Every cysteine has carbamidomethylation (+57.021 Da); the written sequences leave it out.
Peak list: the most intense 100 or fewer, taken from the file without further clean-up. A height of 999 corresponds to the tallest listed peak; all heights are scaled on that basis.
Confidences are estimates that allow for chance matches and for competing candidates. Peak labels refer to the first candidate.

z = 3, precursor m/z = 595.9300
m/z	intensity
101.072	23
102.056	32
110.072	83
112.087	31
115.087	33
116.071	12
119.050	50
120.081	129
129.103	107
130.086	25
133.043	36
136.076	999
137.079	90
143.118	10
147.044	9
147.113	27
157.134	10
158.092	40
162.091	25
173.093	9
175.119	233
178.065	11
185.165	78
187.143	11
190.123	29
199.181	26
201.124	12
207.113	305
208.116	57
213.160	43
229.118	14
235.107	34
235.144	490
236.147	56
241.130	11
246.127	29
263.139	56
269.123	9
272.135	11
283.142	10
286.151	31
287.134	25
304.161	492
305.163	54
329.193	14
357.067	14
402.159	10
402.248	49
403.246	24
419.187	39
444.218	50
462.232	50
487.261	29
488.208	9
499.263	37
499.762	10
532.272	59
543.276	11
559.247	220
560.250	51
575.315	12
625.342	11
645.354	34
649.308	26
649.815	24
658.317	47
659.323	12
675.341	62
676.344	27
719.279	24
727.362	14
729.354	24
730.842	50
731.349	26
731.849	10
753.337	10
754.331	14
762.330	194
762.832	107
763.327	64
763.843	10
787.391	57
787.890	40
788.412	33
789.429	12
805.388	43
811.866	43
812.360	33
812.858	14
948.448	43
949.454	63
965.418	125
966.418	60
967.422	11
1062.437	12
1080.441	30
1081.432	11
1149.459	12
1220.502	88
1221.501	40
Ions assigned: 102.056 = imm(E) | 112.087 = imm(R-NH3) | 133.043 = imm(C(cam)) | 136.076 = imm(Y) | 137.079 = imm(Y) iso1 | 158.092 = y1-NH3 | 173.093 = internal-AT | 175.119 = y1 | 201.124 = internal-LD-CO | 229.118 = internal-LD | 235.144 = a2 | 236.147 = a2 iso1 | 263.139 = b2 | 272.135 = internal-RD | 286.151 = y2-H2O | 287.134 = y2-NH3 | 304.161 = y2 | 305.163 = y2 iso1 | 329.193 = internal-ATR | 402.159 = y3-NH3 | 419.187 = y3 | 444.218 = internal-ATRD | 488.208 = internal-TRDN[Deamidated] | 532.272 = y4 | 645.354 = y5 | 762.330 = y12^2+ | 762.832 = y12^2+ iso1 | 763.327 = y12^2+ iso2 | 805.388 = y6 | 811.866 = y13^2+ | 812.360 = y13^2+ iso1 | 812.858 = y13^2+ iso2 | 965.418 = y7 | 966.418 = y7 iso1 | 967.422 = y7 iso2 | 1062.437 = y8-H2O | 1080.441 = y8
Call: YVATRDN[Deamidated]CCILDER (0.90)
Elemental formula: C72H116N22O27S2
Calculated monoisotopic mass: 1784.7822 Da
Bond coverage: 10 of 13
Protein's organism: Homo sapiens
Measured neutral mass: 1784.768 Da
Order taken from the database: A3-D6

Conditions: The analysed material came from Homo sapiens. Sample details: material: peripheral blood mononuclear cell culture supernatant; treatment: untreated control; extract: secreted proteins; method: Q Exactive shotgun proteomics. MS/MS fragmentation: HCD.